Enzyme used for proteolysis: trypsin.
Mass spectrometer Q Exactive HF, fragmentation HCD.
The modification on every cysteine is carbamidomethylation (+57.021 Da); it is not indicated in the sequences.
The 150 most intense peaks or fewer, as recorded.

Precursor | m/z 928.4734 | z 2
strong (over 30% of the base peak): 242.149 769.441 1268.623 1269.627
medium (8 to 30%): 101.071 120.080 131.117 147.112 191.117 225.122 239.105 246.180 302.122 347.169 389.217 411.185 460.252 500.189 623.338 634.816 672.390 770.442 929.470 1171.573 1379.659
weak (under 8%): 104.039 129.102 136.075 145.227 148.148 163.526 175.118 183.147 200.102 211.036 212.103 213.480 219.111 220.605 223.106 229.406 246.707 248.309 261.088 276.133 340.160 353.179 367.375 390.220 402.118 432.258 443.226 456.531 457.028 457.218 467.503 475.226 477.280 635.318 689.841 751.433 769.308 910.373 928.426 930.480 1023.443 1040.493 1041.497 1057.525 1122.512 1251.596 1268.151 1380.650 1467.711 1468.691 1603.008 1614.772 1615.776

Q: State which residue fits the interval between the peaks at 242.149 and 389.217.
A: For a gap of 147.068, the match is phenylalanine (F), with residue mass 147.068.

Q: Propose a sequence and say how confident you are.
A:
  IQFAQPNQCPPTDLVK (0.99)

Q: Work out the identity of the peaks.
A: immonium Q 101.071 | immonium F 120.080 | y1-H2O+ 129.102 | y1+ 147.112 | internal FA-CO 191.117 | internal AQ 200.102 | internal PN 212.103 | internal FA 219.111 | b2-NH3+ 225.122 | b2+ 242.149 | y2+ 246.180 | internal QF 276.133 | internal QPN 340.160 | internal QFA 347.169 | b3+ 389.217 | b3+ M+1 390.220 | internal PPTD 411.185 | a4+ 432.258 | b4-NH3+ 443.226 | b4+ 460.252 | internal QFAQ 475.226 | internal PNQC 500.189 | internal PPTDLV 623.338 | y11++ 634.816 | y11++ M+1 635.318 | y6+ 672.390 | y12-H2O++ 689.841 | y7-H2O+ 751.433 | y7+ 769.441 | y7+ M+1 770.442 | y9-NH3+ 1040.493 | y9-NH3+ M+1 1041.497 | y9+ 1057.525 | y10+ 1171.573 | y11-NH3+ 1251.596 | y11+ 1268.623 | y11+ M+1 1269.627 | y12-NH3+ 1379.659 | y12-NH3+ M+1 1380.650 | y13+ 1467.711 | y14+ 1614.772 | y14+ M+1 1615.776

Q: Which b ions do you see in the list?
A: b2, b3 and b4.

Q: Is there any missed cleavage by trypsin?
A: None.

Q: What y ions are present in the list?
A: y1, y2, y6, y7, y9, y10, y11, y13 and y14.

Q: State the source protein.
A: FAD/NAD(P)-binding oxidoreductase family protein (F11F8_15, Q9SF45, Arabidopsis thaliana), residues 420 to 435.